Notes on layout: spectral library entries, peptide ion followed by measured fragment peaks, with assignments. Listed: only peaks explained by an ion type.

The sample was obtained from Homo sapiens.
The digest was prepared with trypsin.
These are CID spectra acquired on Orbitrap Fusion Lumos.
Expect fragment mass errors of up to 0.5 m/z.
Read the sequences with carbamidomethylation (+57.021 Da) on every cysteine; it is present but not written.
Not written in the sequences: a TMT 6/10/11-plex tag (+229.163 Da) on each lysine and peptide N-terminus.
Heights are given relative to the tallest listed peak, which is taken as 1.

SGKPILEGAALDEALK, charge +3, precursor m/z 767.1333
(376.3, 0.73) y(1)
(471.6, 0.37) b(5)++
(489.3, 0.53) y(2)
(528.1, 0.32) b(6)++
(560.3, 0.37) y(3)
(621.3, 0.31) b(8)++
(643.0, 0.29) y(14)+++
(656.7, 1.00) b(9)++
(689.5, 0.41) y(4)
(804.4, 0.50) y(5)
(917.6, 0.25) y(6)
(963.8, 0.81) y(14)++
(988.7, 0.20) y(7)
(1036.8, 0.25) b(6)-H2O
(1116.7, 0.14) y(9)
Assignment confidence: 99%

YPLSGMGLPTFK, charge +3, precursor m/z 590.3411
(352.2, 0.14) y(4)-H2O++
(361.3, 0.96) y(4)++
(376.2, 0.17) y(1)
(377.1, 0.02) y(1) isotope
(393.2, 0.04) b(1)
(417.7, 0.03) y(5)++
(439.7, 0.04) b(6)++
(446.2, 0.05) y(6)++
(468.3, 0.45) b(7)++
(515.9, 0.02) b(8)-H2O++
(523.3, 0.14) y(2)
(524.9, 1.00) b(8)++
(573.4, 0.06) b(9)++
(603.4, 0.04) b(3)
(624.3, 0.08) y(3)
(625.3, 0.01) y(3) isotope
(688.5, 0.19) b(11)-H2O++
(697.5, 0.09) b(11)++
(703.4, 0.16) y(4)-H2O
(721.4, 0.90) y(4)
(722.4, 0.17) y(4) isotope
(878.4, 0.03) b(6)
(935.4, 0.30) b(7)
(936.4, 0.07) b(7) isotope
(1048.5, 0.45) b(8)
(1049.5, 0.12) b(8) isotope
Assignment confidence: 99%

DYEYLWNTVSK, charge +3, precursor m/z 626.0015
(376.3, 0.18) y(1)
(380.3, 0.06) y(5)-H2O++
(463.3, 0.78) y(2)
(464.4, 0.06) y(2) isotope
(473.3, 0.06) y(6)-H2O++
(550.3, 0.07) b(6)++
(562.4, 0.12) y(3)
(637.2, 0.01) b(3)
(648.9, 0.11) b(8)-H2O++
(657.9, 0.34) b(8)++
(663.5, 0.04) y(4)
(698.4, 1.00) b(9)-H2O++
(707.4, 0.58) b(9)++
(750.8, 0.21) b(10)++
(759.4, 0.05) y(5)-H2O
(777.5, 0.02) y(5)
(800.3, 0.03) b(4)
(913.4, 0.14) b(5)
(914.4, 0.02) b(5) isotope
(1099.5, 0.06) b(6)
(1100.5, 0.02) b(6) isotope
(1213.5, 0.03) b(7)
Assignment confidence: 99%

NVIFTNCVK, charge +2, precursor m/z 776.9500
(316.3, 0.08) a(1)
(344.2, 0.38) b(1)
(376.3, 0.32) y(1)
(415.3, 0.25) a(2)
(443.3, 0.58) b(2)
(475.3, 0.10) y(2)
(528.3, 0.13) a(3)
(556.3, 0.60) b(3)
(635.4, 0.16) y(3)
(686.4, 0.03) b(4)-NH3
(703.4, 0.32) b(4)
(704.4, 0.04) b(4) isotope
(731.4, 0.08) y(4)-H2O
(749.5, 0.32) y(4)
(750.5, 0.03) y(4) isotope
(768.3, 0.60) precursor-H2O++
(804.5, 0.15) b(5)
(805.5, 0.03) b(5) isotope
(832.5, 0.03) y(5)-H2O
(833.4, 0.05) y(5)-NH3
(834.5, 0.03) y(5)-NH3 isotope
(850.5, 0.44) y(5)
(851.4, 0.04) y(5) isotope
(900.5, 0.03) b(6)-H2O
(918.5, 0.11) b(6)
(919.5, 0.05) b(6) isotope
(997.5, 1.00) y(6)
(998.5, 0.04) y(6) isotope
(1050.5, 0.04) a(7)
(1078.6, 0.15) b(7)
(1079.4, 0.03) b(7) isotope
(1110.6, 0.75) y(7)
(1111.7, 0.03) y(7) isotope
(1149.6, 0.03) a(8)
(1160.6, 0.03) b(8)-NH3
(1177.6, 0.22) b(8)
(1209.6, 0.24) y(8)
Assignment confidence: 99%